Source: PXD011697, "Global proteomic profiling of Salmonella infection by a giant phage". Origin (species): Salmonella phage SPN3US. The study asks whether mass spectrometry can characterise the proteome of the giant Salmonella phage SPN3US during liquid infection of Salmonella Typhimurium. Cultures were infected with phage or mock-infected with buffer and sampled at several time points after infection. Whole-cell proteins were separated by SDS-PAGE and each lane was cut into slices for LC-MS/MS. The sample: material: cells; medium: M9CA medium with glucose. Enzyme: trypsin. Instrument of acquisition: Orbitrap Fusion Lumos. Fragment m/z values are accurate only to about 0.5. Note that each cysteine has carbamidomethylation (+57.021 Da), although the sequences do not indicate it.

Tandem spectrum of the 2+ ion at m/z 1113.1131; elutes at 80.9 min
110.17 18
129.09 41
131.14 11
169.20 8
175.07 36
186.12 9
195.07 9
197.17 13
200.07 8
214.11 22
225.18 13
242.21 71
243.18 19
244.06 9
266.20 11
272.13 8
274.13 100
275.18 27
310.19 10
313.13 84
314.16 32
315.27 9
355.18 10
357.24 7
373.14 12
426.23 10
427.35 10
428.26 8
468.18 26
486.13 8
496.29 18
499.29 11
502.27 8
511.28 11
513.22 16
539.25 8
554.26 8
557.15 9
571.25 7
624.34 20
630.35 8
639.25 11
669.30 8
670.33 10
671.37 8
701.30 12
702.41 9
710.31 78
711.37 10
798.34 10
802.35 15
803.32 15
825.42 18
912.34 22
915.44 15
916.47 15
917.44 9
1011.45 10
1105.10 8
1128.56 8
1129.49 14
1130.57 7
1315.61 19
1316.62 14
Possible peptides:
  LQALKDELGENVLTAQLDVR (prob. 0.99)
Modified residues: none; Calculated monoisotopic mass: 2224.2063 Da; Mass error: +2.4 ppm; Intensity explained: 38%; Cleavages seen: 14 of 19; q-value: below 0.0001; Order not shown by the fragments: L1-Q2, L8-E10, N11-V12, L17-D18
Identified fragments:
175.07 y1
214.11 a2
225.18 b2-NH3
242.21 b2
274.13 y2
313.13 b3
426.23 b4
502.27 y4
554.26 b5
630.35 y5
669.30 b6
701.30 y6
798.34 b7
802.35 y7
915.44 y8
1128.56 y10